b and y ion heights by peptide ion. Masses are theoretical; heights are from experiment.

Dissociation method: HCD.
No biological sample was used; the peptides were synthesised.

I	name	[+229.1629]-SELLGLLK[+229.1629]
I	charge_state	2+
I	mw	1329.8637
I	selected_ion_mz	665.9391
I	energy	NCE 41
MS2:
* 317.20=0.26 (b1)
* 376.28=0.64 (y1)
* 446.24=1.00 (b2)
* 489.36=0.37 (y2)
* 559.33=0.73 (b3)
* 602.44=0.14 (y3)
* 659.47=0.54 (y4)
* 672.41=0.38 (b4)
* 729.43=0.69 (b5)
* 772.55=0.25 (y5)
* 842.52=0.39 (b6)
* 885.63=0.12 (y6)
* 955.60=0.12 (b7)
* 1014.68=0.05 (y7)

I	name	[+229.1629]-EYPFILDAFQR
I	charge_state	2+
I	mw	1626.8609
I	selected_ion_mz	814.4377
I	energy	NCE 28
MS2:
* 175.12=0.19 (y1)
* 303.18=0.03 (y2)
* 359.21=0.53 (b1)
* 450.25=0.01 (y3)
* 521.28=1.00 (y4)
* 522.28=0.80 (b2)
* 619.33=0.03 (b3)
* 635.33=0.04 (y10(2+))
* 636.31=0.05 (y5)
* 749.39=0.08 (y6)
* 766.40=0.12 (b4)
* 862.48=0.03 (y7)
* 879.48=0.15 (b5)
* 992.57=0.06 (b6)
* 1009.55=0.04 (y8)
* 1106.60=0.34 (y9)
* 1107.59=0.73 (b7)
* 1269.66=0.18 (y10)
* 1325.70=0.04 (b9)
* 1453.76=0.05 (b10)

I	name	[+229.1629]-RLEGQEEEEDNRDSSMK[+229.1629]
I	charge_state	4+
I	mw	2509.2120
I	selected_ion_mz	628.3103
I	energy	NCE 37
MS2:
* 193.64=0.01 (b1(2+))
* 314.70=0.07 (b3(2+))
* 343.21=0.03 (b4(2+))
* 376.28=0.17 (y1)
* 407.24=0.05 (b5(2+))
* 471.76=0.15 (b6(2+))
* 507.32=0.07 (y2)
* 533.78=1.00 (y7(2+))
* 536.29=0.14 (b7(2+))
* 572.28=0.04 (b12(3+))
* 591.29=0.11 (y8(2+))
* 594.35=0.08 (y3)
* 600.81=0.14 (b8(2+))
* 610.62=0.08 (b13(3+))
* 655.81=0.13 (y9(2+))
* 665.33=0.15 (b9(2+))
* 681.38=0.12 (y4)
* 720.34=0.11 (y10(2+))
* 722.84=0.69 (b10(2+))
* 779.86=0.04 (b11(2+))
* 784.86=0.12 (y11(2+))
* 796.41=0.12 (y5)
* 849.38=0.09 (y12(2+))
* 915.43=0.03 (b13(2+))
* 941.92=0.03 (y14(2+))

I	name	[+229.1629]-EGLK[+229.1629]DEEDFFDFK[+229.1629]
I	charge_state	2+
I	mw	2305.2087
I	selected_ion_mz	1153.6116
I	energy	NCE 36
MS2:
* 359.21=0.07 (b1)
* 376.28=0.33 (y1)
* 523.34=1.00 (y2)
* 638.37=0.09 (y3)
* 687.86=0.09 (b8(2+))
* 785.44=0.07 (y4)
* 886.58=0.09 (b4)
* 892.44=0.27 (b11(2+))
* 932.51=0.35 (y5)
* 974.51=0.26 (y12(2+))
* 1001.60=0.42 (b5)
* 1047.53=0.06 (y6)
* 1259.69=0.08 (b7)
* 1305.62=0.17 (y8)
* 1374.72=0.40 (b8)
* 1420.65=0.07 (y9)
* 1783.88=0.32 (b11)

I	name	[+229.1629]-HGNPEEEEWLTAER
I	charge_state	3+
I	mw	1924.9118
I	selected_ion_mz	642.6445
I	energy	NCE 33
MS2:
* 175.12=0.18 (y1)
* 269.65=0.27 (b3(2+))
* 304.16=0.03 (y2)
* 318.18=0.15 (b4(2+))
* 367.23=0.10 (b1)
* 375.20=0.12 (y3)
* 382.70=0.24 (b5(2+))
* 424.25=0.09 (b2)
* 447.22=0.20 (b6(2+))
* 476.25=0.48 (y4)
* 511.74=0.15 (b7(2+))
* 538.29=1.00 (b3)
* 576.26=0.11 (b8(2+))
* 589.33=0.44 (y5)
* 635.35=0.01 (b4)
* 669.30=0.03 (b9(2+))
* 764.39=0.13 (b5)
* 775.41=0.40 (y6)
* 893.43=0.10 (b6)
* 904.45=0.21 (y7)
* 1022.47=0.07 (b7)
* 1033.49=0.17 (y8)
* 1151.52=0.13 (b8)
* 1162.54=0.21 (y9)
* 1291.58=0.03 (y10)

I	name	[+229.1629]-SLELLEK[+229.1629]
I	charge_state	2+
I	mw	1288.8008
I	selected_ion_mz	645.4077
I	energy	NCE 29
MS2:
* 317.20=0.50 (b1)
* 376.28=0.98 (y1)
* 430.29=0.44 (b2)
* 505.32=0.63 (y2)
* 559.33=1.00 (b3)
* 618.40=0.64 (y3)
* 672.41=0.66 (b4)
* 731.49=0.72 (y4)
* 785.50=0.45 (b5)
* 860.53=0.36 (y5)
* 914.54=0.45 (b6)
* 973.61=0.29 (y6)

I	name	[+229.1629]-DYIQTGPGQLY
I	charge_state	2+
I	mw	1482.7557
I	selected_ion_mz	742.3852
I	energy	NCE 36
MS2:
* 182.08=0.18 (y1)
* 295.17=0.10 (y2)
* 345.20=0.24 (b1)
* 508.26=0.61 (b2)
* 577.30=0.04 (y5)
* 621.34=0.90 (b3)
* 749.40=1.00 (b4)
* 850.45=0.57 (b5)
* 907.47=0.95 (b6)
* 1061.55=0.17 (b8)
* 1189.61=0.14 (b9)